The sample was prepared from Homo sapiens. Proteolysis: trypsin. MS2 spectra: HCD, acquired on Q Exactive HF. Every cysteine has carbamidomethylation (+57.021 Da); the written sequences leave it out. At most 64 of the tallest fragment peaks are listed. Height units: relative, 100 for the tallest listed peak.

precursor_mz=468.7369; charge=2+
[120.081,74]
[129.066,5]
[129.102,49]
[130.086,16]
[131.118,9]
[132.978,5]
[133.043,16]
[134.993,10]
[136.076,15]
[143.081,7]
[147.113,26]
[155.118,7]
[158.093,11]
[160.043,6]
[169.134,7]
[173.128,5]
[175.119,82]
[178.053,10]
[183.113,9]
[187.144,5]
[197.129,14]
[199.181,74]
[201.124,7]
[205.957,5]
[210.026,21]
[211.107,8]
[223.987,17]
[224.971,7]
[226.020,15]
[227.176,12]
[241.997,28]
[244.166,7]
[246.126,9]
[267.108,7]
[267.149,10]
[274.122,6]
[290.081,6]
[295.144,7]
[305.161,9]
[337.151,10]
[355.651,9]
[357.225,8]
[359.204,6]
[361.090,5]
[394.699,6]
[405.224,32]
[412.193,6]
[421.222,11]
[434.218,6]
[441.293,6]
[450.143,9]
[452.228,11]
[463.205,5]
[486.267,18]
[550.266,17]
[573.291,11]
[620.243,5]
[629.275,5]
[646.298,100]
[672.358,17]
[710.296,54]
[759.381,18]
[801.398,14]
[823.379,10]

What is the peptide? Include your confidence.
1. LLCEVM(ox)R (confident)

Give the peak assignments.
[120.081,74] ?
[129.066,5] ?
[129.102,49] ?
[130.086,16] ?
[131.118,9] ?
[132.978,5] ?
[133.043,16] imm C(cam)
[134.993,10] ?
[136.076,15] ?
[143.081,7] ?
[147.113,26] ?
[155.118,7] ?
[158.093,11] y1-NH3
[160.043,6] ?
[169.134,7] ?
[173.128,5] ?
[175.119,82] y1
[178.053,10] ?
[183.113,9] ?
[187.144,5] ?
[197.129,14] ?
[199.181,74] a2
[201.124,7] ?
[205.957,5] ?
[210.026,21] ?
[211.107,8] ?
[223.987,17] ?
[224.971,7] ?
[226.020,15] ?
[227.176,12] b2
[241.997,28] ?
[244.166,7] ?
[246.126,9] ?
[267.108,7] ?
[267.149,10] ?
[274.122,6] ?
[290.081,6] ?
[295.144,7] ?
[305.161,9] ?
[337.151,10] ?
[355.651,9] y5++
[357.225,8] y3-CH4SO
[359.204,6] ?
[361.090,5] ?
[394.699,6] ?
[405.224,32] ?
[412.193,6] y6++
[421.222,11] y3
[434.218,6] ?
[441.293,6] ?
[450.143,9] ?
[452.228,11] ?
[463.205,5] ?
[486.267,18] y4-CH4SO
[550.266,17] y4
[573.291,11] ?
[620.243,5] ?
[629.275,5] ?
[646.298,100] y5-CH4SO
[672.358,17] ?
[710.296,54] y5
[759.381,18] y6-CH4SO
[801.398,14] ?
[823.379,10] y6

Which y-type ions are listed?
y1, y3, y4, y5 and y6.